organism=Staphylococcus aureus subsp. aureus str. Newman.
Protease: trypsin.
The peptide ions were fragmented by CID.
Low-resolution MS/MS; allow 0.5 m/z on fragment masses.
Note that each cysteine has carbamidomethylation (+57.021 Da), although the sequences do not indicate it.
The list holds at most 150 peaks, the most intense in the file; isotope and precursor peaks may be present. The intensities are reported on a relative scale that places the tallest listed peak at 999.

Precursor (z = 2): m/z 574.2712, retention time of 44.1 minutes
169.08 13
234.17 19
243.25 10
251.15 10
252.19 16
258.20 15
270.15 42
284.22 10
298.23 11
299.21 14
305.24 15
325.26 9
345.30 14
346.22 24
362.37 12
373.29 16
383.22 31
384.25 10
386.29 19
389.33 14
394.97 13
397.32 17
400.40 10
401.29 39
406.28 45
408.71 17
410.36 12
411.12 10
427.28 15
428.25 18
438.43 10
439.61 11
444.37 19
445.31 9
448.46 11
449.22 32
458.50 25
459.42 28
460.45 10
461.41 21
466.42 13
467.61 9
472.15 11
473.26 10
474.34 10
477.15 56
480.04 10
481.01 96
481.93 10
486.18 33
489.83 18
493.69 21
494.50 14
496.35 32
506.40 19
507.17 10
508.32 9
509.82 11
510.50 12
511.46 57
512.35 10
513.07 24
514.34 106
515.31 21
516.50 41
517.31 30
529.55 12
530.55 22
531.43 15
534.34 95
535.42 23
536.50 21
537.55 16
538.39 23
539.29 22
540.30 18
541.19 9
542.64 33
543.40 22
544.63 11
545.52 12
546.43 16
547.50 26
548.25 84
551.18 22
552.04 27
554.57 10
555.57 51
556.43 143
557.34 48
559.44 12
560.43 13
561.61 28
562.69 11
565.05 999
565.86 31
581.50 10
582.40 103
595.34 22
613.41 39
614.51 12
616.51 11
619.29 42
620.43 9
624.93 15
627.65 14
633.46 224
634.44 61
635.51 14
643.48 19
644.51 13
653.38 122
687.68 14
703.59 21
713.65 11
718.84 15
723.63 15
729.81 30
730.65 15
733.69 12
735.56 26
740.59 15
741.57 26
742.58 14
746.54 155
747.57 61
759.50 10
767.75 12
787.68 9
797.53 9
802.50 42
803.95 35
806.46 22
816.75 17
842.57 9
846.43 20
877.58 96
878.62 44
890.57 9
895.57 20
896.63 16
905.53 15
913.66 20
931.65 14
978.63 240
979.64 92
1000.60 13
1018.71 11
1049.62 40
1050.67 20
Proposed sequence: ESDYAANIEK[Label:13C(6)15N(2)]
ID confidence: 99%
Runners-up: none close
Calculated mass: 1146.5284 Da | Bond coverage: 3 of 9 | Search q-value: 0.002 | Taxon: Staphylococcus aureus
Fragment matches:
m/z 511.46: y4
m/z 582.40: y5
m/z 653.38: y6
m/z 477.15: b4-H2O
m/z 548.25: b5-H2O
m/z 619.29: b6-H2O
m/z 846.43: b8-H2O
m/z 565.05: prec-H2O²⁺
m/z 512.35: y4 iso1
m/z 620.43: b6-H2O iso1